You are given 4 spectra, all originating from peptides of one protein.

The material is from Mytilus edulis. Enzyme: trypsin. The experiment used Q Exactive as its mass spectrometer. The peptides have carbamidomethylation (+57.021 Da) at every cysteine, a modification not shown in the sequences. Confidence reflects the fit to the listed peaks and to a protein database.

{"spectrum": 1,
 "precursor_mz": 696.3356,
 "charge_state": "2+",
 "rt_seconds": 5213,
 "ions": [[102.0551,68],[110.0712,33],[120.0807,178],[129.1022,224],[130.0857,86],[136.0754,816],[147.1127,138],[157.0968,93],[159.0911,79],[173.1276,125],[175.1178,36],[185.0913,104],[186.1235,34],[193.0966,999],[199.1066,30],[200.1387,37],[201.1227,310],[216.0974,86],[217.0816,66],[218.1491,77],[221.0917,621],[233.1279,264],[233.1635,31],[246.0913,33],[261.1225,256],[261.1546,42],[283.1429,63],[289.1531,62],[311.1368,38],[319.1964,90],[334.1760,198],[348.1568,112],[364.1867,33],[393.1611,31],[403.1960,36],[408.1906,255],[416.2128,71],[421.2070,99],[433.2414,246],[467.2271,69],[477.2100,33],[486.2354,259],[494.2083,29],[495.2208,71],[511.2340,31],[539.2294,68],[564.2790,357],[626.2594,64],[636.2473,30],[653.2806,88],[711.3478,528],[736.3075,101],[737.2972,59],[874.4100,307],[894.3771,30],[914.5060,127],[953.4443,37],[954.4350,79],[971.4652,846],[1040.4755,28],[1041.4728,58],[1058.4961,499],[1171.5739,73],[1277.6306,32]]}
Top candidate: GYISPYFMNTAK - near certain
Peak labels: [(193.10, "a2"), (971.47, "y8"), (136.08, "immonium Y"), (221.09, "b2"), (711.35, "y6"), (1058.50, "y9"), (564.28, "y5"), (201.12, "y2-NH3"), (874.41, "y7"), (233.13, "int PY-CO"), (486.24, "y8++"), (261.12, "int PY"), (408.19, "int PYF"), (433.24, "y4"), (129.10, "y1-H2O"), (334.18, "b3"), (120.08, "immonium F"), (147.11, "y1"), (348.16, "int SPY"), (185.09, "int SP"), (421.21, "b4"), (157.10, "int SP-CO"), (319.20, "y3"), (130.09, "y1-NH3"), (216.10, "int NT"), (954.44, "y8-NH3"), (218.15, "y2"), (1171.57, "y10"), (495.22, "int SPYF"), (416.21, "y4-NH3"), (539.23, "int PYFM"), (283.14, "int YF-CO"), (1041.47, "y9-NH3"), (311.14, "int YF"), (953.44, "y8-H2O"), (200.14, "y2-H2O"), (403.20, "b4-H2O"), (246.09, "int MN"), (364.19, "int YIS"), (393.16, "int FMN"), (494.21, "int FMNT"), (1040.48, "y9-H2O")]

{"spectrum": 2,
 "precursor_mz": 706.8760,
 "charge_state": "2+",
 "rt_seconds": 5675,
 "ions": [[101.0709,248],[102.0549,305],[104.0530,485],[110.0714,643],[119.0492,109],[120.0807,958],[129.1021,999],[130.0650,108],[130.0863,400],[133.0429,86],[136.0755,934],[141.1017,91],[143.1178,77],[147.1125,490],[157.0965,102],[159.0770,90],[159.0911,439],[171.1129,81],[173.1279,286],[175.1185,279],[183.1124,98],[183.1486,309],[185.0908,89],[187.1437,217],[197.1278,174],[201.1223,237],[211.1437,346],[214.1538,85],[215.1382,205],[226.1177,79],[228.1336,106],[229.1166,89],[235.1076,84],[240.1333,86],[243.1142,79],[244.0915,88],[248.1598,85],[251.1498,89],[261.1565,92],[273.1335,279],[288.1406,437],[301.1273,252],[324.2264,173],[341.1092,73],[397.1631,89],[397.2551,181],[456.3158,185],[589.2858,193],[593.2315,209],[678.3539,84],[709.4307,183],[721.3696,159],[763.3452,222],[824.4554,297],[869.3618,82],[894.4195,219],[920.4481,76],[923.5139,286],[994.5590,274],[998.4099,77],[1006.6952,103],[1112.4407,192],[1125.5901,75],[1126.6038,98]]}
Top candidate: GVMMAVDAAVAHLK - near certain
Peak labels: [(129.10, "a2"), (110.07, "immonium H"), (147.11, "y1"), (104.05, "immonium M"), (288.14, "b3"), (130.09, "y1-NH3"), (824.46, "y8"), (923.51, "y9"), (994.56, "y10"), (589.29, "b6"), (709.43, "y7"), (397.26, "y3"), (157.10, "b2"), (678.35, "y13++"), (1125.59, "y11")]

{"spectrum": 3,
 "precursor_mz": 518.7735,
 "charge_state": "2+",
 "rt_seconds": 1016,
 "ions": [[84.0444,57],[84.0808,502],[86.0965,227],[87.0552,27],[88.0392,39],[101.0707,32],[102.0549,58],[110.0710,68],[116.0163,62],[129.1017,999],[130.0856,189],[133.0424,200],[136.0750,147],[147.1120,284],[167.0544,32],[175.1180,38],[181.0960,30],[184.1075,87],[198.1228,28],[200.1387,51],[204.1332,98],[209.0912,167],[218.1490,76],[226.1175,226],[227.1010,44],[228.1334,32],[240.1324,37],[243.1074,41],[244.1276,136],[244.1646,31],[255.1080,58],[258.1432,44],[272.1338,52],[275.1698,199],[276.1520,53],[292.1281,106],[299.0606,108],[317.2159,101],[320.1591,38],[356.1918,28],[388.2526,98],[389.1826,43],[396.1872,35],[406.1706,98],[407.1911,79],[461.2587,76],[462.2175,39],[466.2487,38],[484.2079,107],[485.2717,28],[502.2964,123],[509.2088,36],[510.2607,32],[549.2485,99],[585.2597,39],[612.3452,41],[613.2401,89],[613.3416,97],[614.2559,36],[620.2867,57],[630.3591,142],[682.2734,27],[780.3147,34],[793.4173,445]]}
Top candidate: DKYQNIGAK - near certain
Peak labels: [(129.10, "y1-H2O"), (84.08, "immonium K-NH3"), (793.42, "y7"), (147.11, "y1"), (86.10, "immonium L/I"), (226.12, "b2-H2O"), (275.17, "y3"), (130.09, "y1-NH3"), (136.08, "immonium Y"), (630.36, "y6"), (244.13, "b2"), (502.30, "y5"), (292.13, "int YQ"), (388.25, "y4"), (406.17, "int YQN"), (407.19, "b3"), (461.26, "y8++"), (218.15, "y2"), (84.04, "immonium Q-NH3"), (200.14, "y2-H2O"), (227.10, "b2-NH3"), (258.14, "y3-NH3"), (389.18, "b3-H2O"), (243.11, "int QN"), (88.04, "a1"), (101.07, "immonium Q"), (510.26, "parent-NH3++"), (228.13, "int NI"), (356.19, "int QNI"), (485.27, "y5-NH3"), (87.06, "immonium N")]

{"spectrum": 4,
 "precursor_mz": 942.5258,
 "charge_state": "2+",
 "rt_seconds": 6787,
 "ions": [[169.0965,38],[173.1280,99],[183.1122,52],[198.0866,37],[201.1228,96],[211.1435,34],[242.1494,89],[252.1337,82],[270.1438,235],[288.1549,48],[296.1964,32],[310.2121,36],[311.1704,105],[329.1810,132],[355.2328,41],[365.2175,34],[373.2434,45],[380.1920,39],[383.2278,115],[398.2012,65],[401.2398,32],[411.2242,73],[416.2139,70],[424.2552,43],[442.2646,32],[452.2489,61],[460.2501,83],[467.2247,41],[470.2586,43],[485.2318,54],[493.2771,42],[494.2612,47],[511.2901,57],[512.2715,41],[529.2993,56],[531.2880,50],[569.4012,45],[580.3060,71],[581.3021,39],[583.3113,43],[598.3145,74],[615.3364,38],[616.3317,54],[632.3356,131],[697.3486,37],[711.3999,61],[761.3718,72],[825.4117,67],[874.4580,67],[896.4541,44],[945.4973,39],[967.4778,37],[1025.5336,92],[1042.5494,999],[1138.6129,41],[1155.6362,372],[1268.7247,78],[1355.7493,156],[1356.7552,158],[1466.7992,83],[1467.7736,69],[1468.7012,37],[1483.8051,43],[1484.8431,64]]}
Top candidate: ISSIQSIIPALETANQAK - near certain
Peak labels: [(1042.55, "y10"), (1155.64, "y11"), (270.14, "b3-H2O"), (1356.76, "y13 13C"), (1355.75, "y13"), (329.18, "y3-NH3"), (632.34, "y6"), (383.23, "b4-H2O"), (173.13, "a2"), (201.12, "b2"), (1025.53, "y10-NH3"), (242.15, "int IQ"), (460.25, "y4"), (1268.72, "y12"), (598.31, "b6-H2O"), (411.22, "int PALE"), (761.37, "y7"), (416.21, "int SSIQ"), (874.46, "y8"), (711.40, "b7-H2O"), (511.29, "b5-H2O"), (529.30, "b5"), (616.33, "b6"), (183.11, "b2-H2O"), (531.29, "y5"), (288.15, "b3"), (373.24, "a4"), (1483.81, "y14"), (583.31, "int PALETA"), (1138.61, "y11-NH3"), (512.27, "b5-NH3"), (945.50, "y9"), (169.10, "int PA"), (211.14, "int IP"), (401.24, "b4"), (442.26, "int IQSI")]

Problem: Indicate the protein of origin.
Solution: Heat shock protein 60 (MEDL_10529, A0A8S3QF81).

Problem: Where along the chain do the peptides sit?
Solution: DKYQNIGAK (111-119), GVMMAVDAAVAHLK (166-179), GYISPYFMNTAK (245-256), ISSIQSIIPALETANQAK (274-291).

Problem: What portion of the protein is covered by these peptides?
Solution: The peptides include 53 of the 602 residues of the protein (9%).